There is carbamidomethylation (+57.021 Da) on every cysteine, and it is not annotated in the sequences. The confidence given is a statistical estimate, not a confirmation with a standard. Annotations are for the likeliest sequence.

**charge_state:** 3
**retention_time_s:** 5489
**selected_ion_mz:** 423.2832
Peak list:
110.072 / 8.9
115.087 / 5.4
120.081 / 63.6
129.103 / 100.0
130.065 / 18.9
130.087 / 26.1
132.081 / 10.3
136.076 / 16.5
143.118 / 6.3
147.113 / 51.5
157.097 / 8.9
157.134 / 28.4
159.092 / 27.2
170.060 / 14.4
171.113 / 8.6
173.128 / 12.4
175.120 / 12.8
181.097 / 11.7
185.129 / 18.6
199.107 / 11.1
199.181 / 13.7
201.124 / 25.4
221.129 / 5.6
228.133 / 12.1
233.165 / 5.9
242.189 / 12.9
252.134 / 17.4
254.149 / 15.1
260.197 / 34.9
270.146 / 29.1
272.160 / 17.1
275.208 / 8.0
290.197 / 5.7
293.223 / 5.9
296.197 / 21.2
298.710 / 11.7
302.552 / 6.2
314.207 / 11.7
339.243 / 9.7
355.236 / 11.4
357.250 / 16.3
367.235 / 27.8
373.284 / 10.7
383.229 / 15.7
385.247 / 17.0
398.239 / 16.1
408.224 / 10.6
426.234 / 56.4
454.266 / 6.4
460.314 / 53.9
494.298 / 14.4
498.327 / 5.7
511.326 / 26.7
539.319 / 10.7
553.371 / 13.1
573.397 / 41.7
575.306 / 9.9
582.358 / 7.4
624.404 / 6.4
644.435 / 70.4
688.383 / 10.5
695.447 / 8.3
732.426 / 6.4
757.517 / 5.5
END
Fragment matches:
147.113: y1 +K
260.197: y2 +I
373.284: y3 +L
460.314: y4 +S
573.397: y5 +L
644.435: y6 +A
757.517: y7 +I
242.189: b2 +IK
339.243: b3 +P
511.326: b5 +TA
624.404: b6 +I
695.447: b7 +A
129.103: y1-18
130.087: y1-17
314.207: y6-17(2+)
494.298: b5-17
252.134: internal-PTA-18
254.149: internal-ALS-18
270.146: internal-PTA
272.160: internal-ALS
383.229: internal-PTAI
385.247: internal-IALS
398.239: internal-KPTA
454.266: internal-PTAIA
Putative IDs: {"IKPTAIALSLIK": 0.99}
PTMs: none | Theoretical neutral mass: 1266.8275 Da | Intensity explained: 51% | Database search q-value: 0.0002 | Residues the ladder does not order: I1-K2, T4-A5

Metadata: This one is from Tenebrio molitor. Sample conditions: material: ovary; time: 1 days post-eclosion. Enzyme used for proteolysis: trypsin. Mass spectrometer Q Exactive HF, fragmentation HCD.